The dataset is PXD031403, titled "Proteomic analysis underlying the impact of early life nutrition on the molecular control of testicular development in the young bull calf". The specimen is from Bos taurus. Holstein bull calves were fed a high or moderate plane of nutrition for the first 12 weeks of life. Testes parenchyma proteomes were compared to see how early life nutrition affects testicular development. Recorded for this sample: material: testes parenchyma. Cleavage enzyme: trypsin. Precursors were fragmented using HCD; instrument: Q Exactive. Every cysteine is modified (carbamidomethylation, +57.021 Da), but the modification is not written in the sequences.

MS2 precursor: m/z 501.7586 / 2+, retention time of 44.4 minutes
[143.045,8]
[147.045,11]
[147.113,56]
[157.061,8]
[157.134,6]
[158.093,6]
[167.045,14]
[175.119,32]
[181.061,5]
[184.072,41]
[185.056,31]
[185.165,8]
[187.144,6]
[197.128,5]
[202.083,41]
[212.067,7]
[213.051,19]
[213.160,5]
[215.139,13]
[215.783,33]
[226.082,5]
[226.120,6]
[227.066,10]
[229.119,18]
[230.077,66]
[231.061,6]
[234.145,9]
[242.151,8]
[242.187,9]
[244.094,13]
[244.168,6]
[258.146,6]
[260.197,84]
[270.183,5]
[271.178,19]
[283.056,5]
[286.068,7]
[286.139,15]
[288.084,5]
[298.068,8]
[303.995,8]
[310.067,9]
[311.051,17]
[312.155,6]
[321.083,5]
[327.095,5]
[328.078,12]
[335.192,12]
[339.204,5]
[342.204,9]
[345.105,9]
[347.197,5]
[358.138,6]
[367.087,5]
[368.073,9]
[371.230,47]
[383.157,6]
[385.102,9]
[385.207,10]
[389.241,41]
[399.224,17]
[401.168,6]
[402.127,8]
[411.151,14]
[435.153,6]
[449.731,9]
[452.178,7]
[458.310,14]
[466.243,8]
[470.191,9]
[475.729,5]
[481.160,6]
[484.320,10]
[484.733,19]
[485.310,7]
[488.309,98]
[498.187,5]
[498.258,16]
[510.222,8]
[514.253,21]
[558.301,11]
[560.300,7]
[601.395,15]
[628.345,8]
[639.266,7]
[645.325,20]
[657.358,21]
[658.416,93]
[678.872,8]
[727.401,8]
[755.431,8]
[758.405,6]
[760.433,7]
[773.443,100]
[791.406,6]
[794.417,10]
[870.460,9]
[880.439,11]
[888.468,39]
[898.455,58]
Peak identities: y1 (147.113), int LV-CO (185.165), a2 (202.083), b2-H2O (212.067), b2-NH3 (213.051), int LV (213.160), int VE (229.119), b2 (230.077), int DD (231.061), y2-H2O (242.187), y2 (260.197), int GLV (270.183), int DGL (286.139), int DDG (288.084), b3-H2O (327.095), b3-NH3 (328.078), int LVE (342.204), b3 (345.105), y3-H2O (371.230), b4-NH3 (385.102), int DGLV (385.207), y3 (389.241), int GLVE (399.224), int DDGL (401.168), b4 (402.127), y4 (488.309), b5-NH3 (498.187), y5 (601.395), y6 (658.416), y7-H2O (755.431), y7 (773.443), y8-H2O (870.460), y8 (888.468)
Leading candidate: NDDGLVEIK [near certain]
Modified residues: none; Precursor error: -0.3 ppm; Bond coverage: 8 of 8; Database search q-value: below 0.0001; From protein: Matrin-3 (MATR3, F1MXI4); Order not fixed by the main ion series: none